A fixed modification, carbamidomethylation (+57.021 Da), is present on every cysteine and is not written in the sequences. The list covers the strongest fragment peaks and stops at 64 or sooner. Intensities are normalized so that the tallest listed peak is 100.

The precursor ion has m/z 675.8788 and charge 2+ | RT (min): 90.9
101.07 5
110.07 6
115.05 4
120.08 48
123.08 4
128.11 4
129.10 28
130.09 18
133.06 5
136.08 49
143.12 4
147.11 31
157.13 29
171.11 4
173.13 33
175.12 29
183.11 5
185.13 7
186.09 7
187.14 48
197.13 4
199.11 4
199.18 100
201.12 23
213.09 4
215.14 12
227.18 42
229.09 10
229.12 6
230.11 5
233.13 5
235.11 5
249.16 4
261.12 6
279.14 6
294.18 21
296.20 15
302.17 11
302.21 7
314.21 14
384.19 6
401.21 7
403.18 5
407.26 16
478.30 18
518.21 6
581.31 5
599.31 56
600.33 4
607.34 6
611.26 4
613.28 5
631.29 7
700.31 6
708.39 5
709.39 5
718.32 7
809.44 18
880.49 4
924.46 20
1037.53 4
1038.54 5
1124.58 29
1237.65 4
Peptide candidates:
* ILSLDTTEALFK (prob. 0.99)
Precursor mass error: -0.9 ppm
Backbone bonds with an ion: 11 of 11
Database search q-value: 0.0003
Source protein: Coatomer subunit alpha (PHATRDRAFT_21929, B7G4Z7)
Species: Phaeodactylum tricornutum
Precursor neutral mass: 1349.743 Da
Order not fixed by the main ion series: none
Fragment assignments: 120.08 imm(F) | 129.10 y1-18 | 130.09 y1-17 | 147.11 y1 | 157.13 internal-AL-28 | 173.13 internal-LS-28 | 183.11 internal-LS-18 | 185.13 internal-AL | 199.18 a2 | 201.12 internal-LS | 227.18 b2 | 229.12 internal-LD | 294.18 y2 | 296.20 b3-18 | 314.21 b3 | 403.18 internal-TTEA | 407.26 y3 | 478.30 y4 | 607.34 y5 | 708.39 y6 | 809.44 y7 | 924.46 y8 | 1124.58 y10 | 1237.65 y11

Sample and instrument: The sample comes from Phaeodactylum tricornutum. Experimental condition: strain: Pt1 CCMP2561; material: cells; time: 7 days. Digestion protease: trypsin. The peptide ions were fragmented by HCD; the mass spectrometer was Q Exactive HF.